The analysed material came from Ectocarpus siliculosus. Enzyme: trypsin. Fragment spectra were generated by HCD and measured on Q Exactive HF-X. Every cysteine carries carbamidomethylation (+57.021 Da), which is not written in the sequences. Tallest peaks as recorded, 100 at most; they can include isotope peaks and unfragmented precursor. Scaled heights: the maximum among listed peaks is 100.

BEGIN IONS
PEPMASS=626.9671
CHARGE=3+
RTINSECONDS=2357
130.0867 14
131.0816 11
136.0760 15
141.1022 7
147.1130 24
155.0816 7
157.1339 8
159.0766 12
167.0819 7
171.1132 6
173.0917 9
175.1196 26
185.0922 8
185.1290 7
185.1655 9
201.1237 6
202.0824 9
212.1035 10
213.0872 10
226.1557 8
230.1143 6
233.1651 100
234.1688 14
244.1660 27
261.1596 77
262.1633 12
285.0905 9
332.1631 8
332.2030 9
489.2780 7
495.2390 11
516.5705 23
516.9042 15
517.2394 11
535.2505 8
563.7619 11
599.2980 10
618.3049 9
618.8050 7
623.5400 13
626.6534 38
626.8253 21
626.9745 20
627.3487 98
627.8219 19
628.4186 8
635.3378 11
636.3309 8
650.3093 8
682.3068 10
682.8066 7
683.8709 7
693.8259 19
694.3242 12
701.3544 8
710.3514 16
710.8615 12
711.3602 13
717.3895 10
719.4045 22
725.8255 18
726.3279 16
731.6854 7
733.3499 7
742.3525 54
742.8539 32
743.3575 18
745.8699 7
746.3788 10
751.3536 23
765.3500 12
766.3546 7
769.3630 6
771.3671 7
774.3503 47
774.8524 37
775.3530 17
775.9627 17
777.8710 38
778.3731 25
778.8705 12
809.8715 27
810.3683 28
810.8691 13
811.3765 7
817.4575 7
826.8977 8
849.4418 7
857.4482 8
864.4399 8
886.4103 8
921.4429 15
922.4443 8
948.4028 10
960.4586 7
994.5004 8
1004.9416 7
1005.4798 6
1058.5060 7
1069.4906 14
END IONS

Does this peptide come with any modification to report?
Yes - oxidation on M8 and oxidation on M13.

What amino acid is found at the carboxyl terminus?
Arginine (R)

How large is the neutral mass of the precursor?
Computed: 1877.879 Da. Method: (m/z − 1.00728) × 3.

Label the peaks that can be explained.
  175.1196 y1
  489.2780 y5
  765.3500 y7
  921.4429 y9
  1058.5060 y10
  682.3068 y13++
  725.8255 y14++
  774.3503 y15++
  516.5705 y15+++
  809.8715 y16++
  261.1596 b2
  618.3049 y6-H2O
  701.3544 y7-CH4SO
  857.4482 y9-CH4SO
  650.3093 y13-CH4SO++
  693.8259 y14-CH4SO++
  742.3525 y15-CH4SO++
  777.8710 y16-CH4SO++
  233.1651 a2
  234.1688 a2 isotope
  262.1633 b2 isotope
  516.9042 y15+++ isotope
  517.2394 y15+++ 2nd isotope
  682.8066 y13++ isotope
  694.3242 y14-CH4SO++ isotope
  726.3279 y14++ isotope
  742.8539 y15-CH4SO++ isotope
  743.3575 y15-CH4SO++ 2nd isotope
  766.3546 y7 isotope
  774.8524 y15++ isotope
  775.3530 y15++ 2nd isotope
  778.3731 y16-CH4SO++ isotope
  778.8705 y16-CH4SO++ 2nd isotope
  810.3683 y16++ isotope
  810.8691 y16++ 2nd isotope
  811.3765 y16++ 3rd isotope
  922.4443 y9 isotope

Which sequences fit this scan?
FLAPSSAM[+15.9949]HGVEM[+15.9949]SGVAR (0.99)